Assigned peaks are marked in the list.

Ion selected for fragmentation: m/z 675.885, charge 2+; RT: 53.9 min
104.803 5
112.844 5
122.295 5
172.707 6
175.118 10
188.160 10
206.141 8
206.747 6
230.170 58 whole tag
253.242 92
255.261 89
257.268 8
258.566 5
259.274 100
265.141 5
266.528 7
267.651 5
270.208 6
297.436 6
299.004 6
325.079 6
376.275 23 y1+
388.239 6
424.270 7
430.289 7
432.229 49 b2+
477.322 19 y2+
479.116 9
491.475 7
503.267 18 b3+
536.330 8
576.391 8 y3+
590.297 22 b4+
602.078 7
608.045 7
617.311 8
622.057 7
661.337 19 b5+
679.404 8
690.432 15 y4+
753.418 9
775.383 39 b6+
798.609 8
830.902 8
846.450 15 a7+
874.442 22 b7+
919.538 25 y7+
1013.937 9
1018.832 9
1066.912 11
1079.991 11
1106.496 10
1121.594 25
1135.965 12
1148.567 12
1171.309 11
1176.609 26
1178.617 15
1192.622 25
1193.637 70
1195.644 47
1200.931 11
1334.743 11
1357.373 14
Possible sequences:
1) (+229.16)-SDASANVTK(+229.16) [firm]
Calculated monoisotopic mass: 1349.7556 Da | Matched intensity: 29% | Order not fixed by the main ion series: S1-D2

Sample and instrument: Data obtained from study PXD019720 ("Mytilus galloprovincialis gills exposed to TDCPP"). The sample was sourced from Mytilus galloprovincialis. Conditions of this sample: run type: fraction series; material: gills; mixed conditions: control, solvent control (acetone) and TDCPP 10 µg/L at 7 and 28 days; extract: high pH reversed-phase peptide fraction; fraction: fraction 3. Digested with trypsin. The spectra were recorded on LTQ Orbitrap Elite.